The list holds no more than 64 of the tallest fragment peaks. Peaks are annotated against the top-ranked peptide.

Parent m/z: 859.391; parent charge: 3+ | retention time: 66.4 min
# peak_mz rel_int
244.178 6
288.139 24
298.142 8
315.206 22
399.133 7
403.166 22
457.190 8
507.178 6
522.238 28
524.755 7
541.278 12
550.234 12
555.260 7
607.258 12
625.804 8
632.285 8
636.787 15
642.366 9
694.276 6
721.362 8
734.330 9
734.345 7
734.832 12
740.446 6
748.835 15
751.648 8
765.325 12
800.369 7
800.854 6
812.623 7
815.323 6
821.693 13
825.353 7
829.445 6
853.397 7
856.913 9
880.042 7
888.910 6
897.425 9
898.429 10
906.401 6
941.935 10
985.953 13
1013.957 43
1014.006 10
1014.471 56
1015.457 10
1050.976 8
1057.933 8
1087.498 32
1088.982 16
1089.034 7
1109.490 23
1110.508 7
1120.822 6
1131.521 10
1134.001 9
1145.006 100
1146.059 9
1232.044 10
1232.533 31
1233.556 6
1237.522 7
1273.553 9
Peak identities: 734.345 = y(6) | 897.425 = y(7) | 1109.490 = y(9) | 555.260 = y(9) 2+ | 636.787 = y(10) 2+ | 748.835 = y(12) 2+ | 941.935 = y(16) 2+ | 1013.957 = y(18) 2+ | 1087.498 = y(19) 2+ | 1145.006 = y(20) 2+ | 1232.044 = y(21) 2+ | 821.693 = y(21) 3+ | 288.139 = b(2) | 403.166 = b(3) | 550.234 = b(4) | 607.258 = b(5) | 694.276 = b(6) | 765.325 = b(7) | 734.330 = b(13) 2+ | 522.238 = a(4) | 853.397 = precursor-H2O 3+ | 734.832 = b(13) 2+ 13C | 898.429 = y(7) 13C
Leading candidate: LC(+71.04)DFGSATTISHYPDYSWSAQR
Estimated probability: 0.99
Competing matches: -
Modified residues: propionamide on C2 | Elemental formula: C114H162N30O37S | Calculated monoisotopic mass: 2575.1438 Da | Share of listed intensity explained: 51% | Bonds covered: 12 of 21 | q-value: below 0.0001 | Species: Homo sapiens

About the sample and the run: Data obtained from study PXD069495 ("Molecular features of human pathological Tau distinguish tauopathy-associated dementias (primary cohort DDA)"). Taxonomy: Homo sapiens. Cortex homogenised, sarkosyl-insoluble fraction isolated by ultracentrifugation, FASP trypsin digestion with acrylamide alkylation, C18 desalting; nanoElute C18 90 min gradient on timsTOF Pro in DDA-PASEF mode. The peptides result from digestion with trypsin. Note that the instrument was timsTOF Pro.